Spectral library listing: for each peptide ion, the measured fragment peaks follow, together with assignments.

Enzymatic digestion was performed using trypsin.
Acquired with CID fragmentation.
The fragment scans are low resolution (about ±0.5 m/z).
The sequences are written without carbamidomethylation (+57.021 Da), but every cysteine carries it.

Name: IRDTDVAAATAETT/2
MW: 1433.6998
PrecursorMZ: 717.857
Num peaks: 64
302.22 10
314.14 10
332.13 7 y3-18
385.21 13 b3
403.27 21
404.27 6
456.18 7
457.34 10 b9^2
474.30 6
485.26 7
486.24 10 b4
498.64 20
499.31 10
504.17 17 y5-18
505.20 7
507.86 15 b10^2
509.02 6
515.01 7
520.43 11
522.27 28 y5
527.34 8
528.32 8
529.23 8
534.40 31
543.39 9 b11^2
545.30 11
549.42 10
557.20 14
558.38 15
563.40 16
564.35 8
572.42 19
573.32 10
575.29 14 y6-18
576.30 10
578.45 10
584.33 8 b5-17
585.35 9
587.29 8
593.28 17 y6
627.11 10
628.11 12
635.57 17
636.48 9
640.45 17
735.32 9 y8
771.37 45 b7
772.39 17 b7 iso1
788.35 7
834.52 7 y9
842.43 71 b8
843.42 31 b8 iso1
913.43 100 b9
914.47 44 b9 iso1
915.55 6
1014.51 58 b10
1015.54 28 b10 iso1
1016.44 7
1085.50 50 b11
1086.57 22 b11 iso1
1087.48 6
1214.60 48 b12
1215.64 27 b12 iso1
1216.64 11
Confidence: near certain